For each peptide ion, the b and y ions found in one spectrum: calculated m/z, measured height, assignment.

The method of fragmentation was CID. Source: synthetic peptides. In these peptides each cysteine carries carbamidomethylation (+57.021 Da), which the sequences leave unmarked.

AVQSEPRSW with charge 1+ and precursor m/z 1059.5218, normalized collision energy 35
"515.2460","20" (b(5))
"545.2831","999" (y(4))
"674.3256","20" (y(5))
"761.3577","50" (y(6))
"768.3999","180" (b(7))
"855.4319","100" (b(8))
"889.4163","20" (y(7))

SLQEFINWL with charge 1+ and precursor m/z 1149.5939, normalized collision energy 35
"458.2245","10" (b(4))
"545.3082","10" (y(4))
"605.2930","80" (b(5))
"692.3766","30" (y(5))
"718.3770","220" (b(6))
"821.4192","20" (y(6))
"832.4199","150" (b(7))
"949.4778","50" (y(7))
"1018.4993","999" (b(8))

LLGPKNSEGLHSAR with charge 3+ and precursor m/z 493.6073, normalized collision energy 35
"175.1190","40" (y(1))
"227.1754","130" (b(2))
"235.6271","300" (y(4)++)
"246.1561","50" (y(2))
"284.1969","40" (b(3))
"292.1692","20" (y(5)++)
"320.6799","410" (y(6)++)
"333.1881","390" (y(3))
"355.7134","10" (b(7)++)
"381.2496","10" (b(4))
"385.2012","20" (y(7)++)
"420.2347","20" (b(8)++)
"428.7172","60" (y(8)++)
"448.7455","30" (b(9)++)
"470.2470","509" (y(4))
"485.7387","80" (y(9)++)
"505.2875","10" (b(10)++)
"509.3446","30" (b(5))
"549.7861","90" (y(10)++)
"573.8170","150" (b(11)++)
"583.3311","50" (y(5))
"598.3126","140" (y(11)++)
"623.3875","10" (b(6))
"626.8233","999" (y(12)++)
"640.3525","150" (y(6))
"652.8515","30" (b(13)++)
"683.3653","210" (y(13)++)
"710.4196","30" (b(7))
"769.3951","20" (y(7))
"839.4622","190" (b(8))
"856.4272","20" (y(8))
"896.4836","160" (b(9))
"970.4701","30" (y(9))
"1009.5677","140" (b(10))

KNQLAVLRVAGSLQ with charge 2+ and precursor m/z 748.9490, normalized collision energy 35
"243.1452","60" (b(2))
"260.1605","60" (y(2))
"347.1925","10" (y(3))
"371.2037","30" (b(3))
"404.2140","60" (y(4))
"422.2560","20" (y(8)++)
"475.2511","50" (y(5))
"484.2878","50" (b(4))
"511.8271","20" (b(9)++)
"547.3456","90" (b(10)++)
"555.3250","80" (b(5))
"574.3195","70" (y(6))
"575.8564","70" (b(11)++)
"619.3724","250" (b(12)++)
"627.8801","10" (y(12)++)
"654.3933","140" (b(6))
"675.9144","999" (b(13)++)
"684.9016","90" (y(13)++)
"730.4206","370" (y(7))
"767.4774","90" (b(7))
"843.5047","460" (y(8))
"923.5785","160" (b(8))
"942.5731","420" (y(9))
"1013.6102","619" (y(10))
"1022.6469","210" (b(9))
"1093.6841","370" (b(10))
"1126.6942","240" (y(11))
"1150.7054","80" (b(11))
"1237.7375","130" (b(12))
"1254.7528","180" (y(12))
"1350.8217","150" (b(13))
"1368.7958","270" (y(13))

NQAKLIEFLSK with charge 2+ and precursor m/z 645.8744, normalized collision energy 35
"234.1448","170" (y(2))
"243.1088","30" (b(2))
"312.1736","20" (y(5)++)
"314.1459","20" (b(3))
"347.2289","490" (y(3))
"399.2294","30" (b(7)++)
"425.2577","370" (y(7)++)
"442.2408","110" (b(4))
"489.3051","20" (y(8)++)
"494.2973","420" (y(4))
"524.8237","20" (y(9)++)
"529.3057","40" (b(9)++)
"555.3250","50" (b(5))
"572.8217","50" (b(10)++)
"588.8530","170" (y(10)++)
"623.3399","999" (y(5))
"668.4090","40" (b(6))
"736.4240","649" (y(6))
"797.4516","50" (b(7))
"849.5081","599" (y(7))
"944.5200","20" (b(8))
"1057.6040","40" (b(9))
"1144.6361","40" (b(10))

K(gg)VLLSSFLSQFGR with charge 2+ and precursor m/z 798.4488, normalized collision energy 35
"232.1404","20" (y(2))
"342.2136","230" (b(2))
"379.2088","140" (y(3))
"427.7296","50" (y(7)++)
"455.2976","430" (b(3))
"507.2674","140" (y(4))
"514.7616","10" (y(9)++)
"568.3817","440" (b(4))
"594.2994","490" (y(5))
"609.3481","10" (b(10)++)
"627.8457","30" (y(11)++)
"655.4138","200" (b(5))
"707.3835","260" (y(6))
"742.4457","110" (b(6))
"854.4519","220" (y(7))
"889.5142","110" (b(7))
"941.4839","420" (y(8))
"1002.5983","230" (b(8))
"1028.5160","999" (y(9))
"1089.6302","70" (b(9))
"1141.6000","699" (y(10))
"1217.6888","80" (b(10))
"1254.6841","839" (y(11))
"1353.7526","30" (y(12))
"1364.7572","60" (b(11))
"1421.7787","20" (b(12))

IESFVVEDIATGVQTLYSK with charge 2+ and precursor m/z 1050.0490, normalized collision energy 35
"330.1660","10" (b(3))
"397.2082","250" (y(3))
"477.2344","20" (b(4))
"498.7717","10" (y(9)++)
"510.2922","100" (y(4))
"534.2902","10" (y(10)++)
"576.3028","90" (b(5))
"611.3399","160" (y(5))
"675.3712","80" (b(6))
"712.8670","30" (y(13)++)
"739.3985","480" (y(6))
"762.4012","10" (y(14)++)
"804.4138","80" (b(7))
"811.9354","30" (y(15)++)
"838.4669","190" (y(7))
"885.4696","609" (y(16)++)
"895.4883","999" (y(8))
"919.4407","280" (b(8))
"928.9857","30" (y(17)++)
"993.5070","30" (y(18)++)
"996.5360","879" (y(9))
"1032.5248","789" (b(9))
"1067.5731","749" (y(10))
"1103.5619","220" (b(10))
"1180.6572","200" (y(11))
"1204.6096","150" (b(11))
"1261.6311","70" (b(12))
"1295.6842","290" (y(12))
"1360.6995","220" (b(13))
"1424.7268","360" (y(13))
"1488.7581","70" (b(14))
"1523.7952","290" (y(14))
"1589.8058","40" (b(15))
"1622.8635","60" (y(15))
"1702.8898","140" (b(16))
"1856.9640","20" (y(17))
"1865.9531","110" (b(17))
"1952.9851","20" (b(18))

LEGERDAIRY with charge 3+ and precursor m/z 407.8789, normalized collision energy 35
"243.1339","150" (b(2))
"350.6667","10" (b(6)++)
"490.2514","999" (y(8)++)
"554.7727","440" (y(9)++)

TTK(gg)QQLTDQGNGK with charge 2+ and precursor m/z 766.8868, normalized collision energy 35
"318.1772","30" (y(3))
"375.1987","170" (y(4))
"445.2405","230" (b(3))
"503.2572","330" (y(5))
"515.7618","10" (b(8)++)
"573.2991","120" (b(4))
"618.2842","380" (y(6))
"665.8391","999" (y(11)++)
"693.8340","50" (b(12)++)
"701.3577","250" (b(5))
"716.3630","120" (y(12)++)
"719.3318","679" (y(7))
"814.4418","290" (b(6))
"832.4159","430" (y(8))
"915.4894","160" (b(7))
"960.4745","320" (y(9))
"1030.5164","360" (b(8))
"1088.5331","370" (y(10))
"1158.5750","150" (b(9))
"1215.5964","40" (b(10))
"1329.6393","90" (b(11))
"1330.6710","60" (y(11))
"1386.6608","30" (b(12))

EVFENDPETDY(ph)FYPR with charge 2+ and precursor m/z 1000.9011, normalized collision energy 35
"376.1867","20" (b(3))
"435.2350","90" (y(3))
"505.2293","30" (b(4))
"582.3035","80" (y(4))
"585.7288","10" (y(8)++)
"619.2722","30" (b(5))
"634.2552","70" (y(9)++)
"691.7687","30" (y(10)++)
"734.2991","240" (b(6))
"748.7901","30" (y(11)++)
"813.3114","90" (y(12)++)
"825.3331","90" (y(5))
"831.3519","20" (b(7))
"886.8456","509" (y(13)++)
"936.3798","160" (y(14)++)
"940.3600","140" (y(6))
"960.3945","130" (b(8))
"1041.4077","160" (y(7))
"1061.4421","20" (b(9))
"1170.4503","50" (y(8))
"1176.4691","40" (b(10))
"1267.5031","999" (y(9))
"1382.5300","200" (y(10))
"1419.4988","30" (b(11))
"1496.5730","130" (y(11))
"1566.5673","60" (b(12))
"1625.6156","30" (y(12))
"1729.6305","110" (b(13))
"1772.6840","20" (y(13))

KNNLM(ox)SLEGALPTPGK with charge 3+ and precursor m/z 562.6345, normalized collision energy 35
"250.1474","30" (y(5)++)
"301.1870","160" (y(3))
"306.6894","20" (y(6)++)
"370.7187","20" (y(8)++)
"402.2347","10" (y(4))
"409.2155","50" (b(7)++)
"435.2400","30" (y(9)++)
"470.2722","20" (b(4))
"473.7368","150" (b(8)++)
"491.7820","10" (y(10)++)
"499.2875","699" (y(5))
"502.2475","60" (b(9)++)
"535.2980","30" (y(11)++)
"537.7661","370" (b(10)++)
"594.3081","999" (b(11)++)
"608.8157","20" (y(12)++)
"612.3715","130" (y(6))
"617.3076","30" (b(5))
"642.8345","20" (b(12)++)
"683.4086","50" (y(7))
"693.3583","400" (b(13)++)
"704.3396","30" (b(6))
"722.3792","20" (y(14)++)
"740.4301","160" (y(8))
"741.8847","60" (b(14)++)
"770.3954","20" (b(15)++)
"817.4236","40" (b(7))
"869.4727","100" (y(9))
"946.4662","40" (b(8))
"1074.5248","40" (b(10))
"1187.6089","10" (b(11))

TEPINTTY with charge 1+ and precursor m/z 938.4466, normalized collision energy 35
"441.2344","20" (b(4))
"498.2195","30" (y(4))
"555.2773","40" (b(5))
"656.3250","110" (b(6))
"708.3563","999" (y(6))
"757.3727","200" (b(7))

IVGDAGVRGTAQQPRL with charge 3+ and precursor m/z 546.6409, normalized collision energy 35
"213.1598","50" (b(2))
"385.2558","20" (y(3))
"513.3143","10" (y(4))
"591.8387","30" (y(11)++)
"627.3335","50" (b(13)++)
"684.8707","10" (y(13)++)
"712.4100","20" (y(6))
"713.3815","999" (y(14)++)
"762.9157","100" (y(15)++)

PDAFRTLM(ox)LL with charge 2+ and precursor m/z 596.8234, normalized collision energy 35
"213.0870","70" (b(2))
"245.1860","130" (y(2))
"284.1241","60" (b(3))
"392.2214","80" (y(3))
"401.2163","50" (b(7)++)
"431.1925","20" (b(4))
"474.7340","999" (b(8)++)
"490.7835","20" (y(8)++)
"505.3054","20" (y(4))
"531.2761","959" (b(9)++)
"548.2970","10" (y(9)++)
"587.2936","210" (b(5))
"688.3413","30" (b(6))
"762.4542","80" (y(6))
"801.4254","190" (b(7))
"909.5226","80" (y(7))
"948.4608","330" (b(8))
"980.5598","140" (y(8))
"1061.5448","40" (b(9))
"1095.5867","60" (y(9))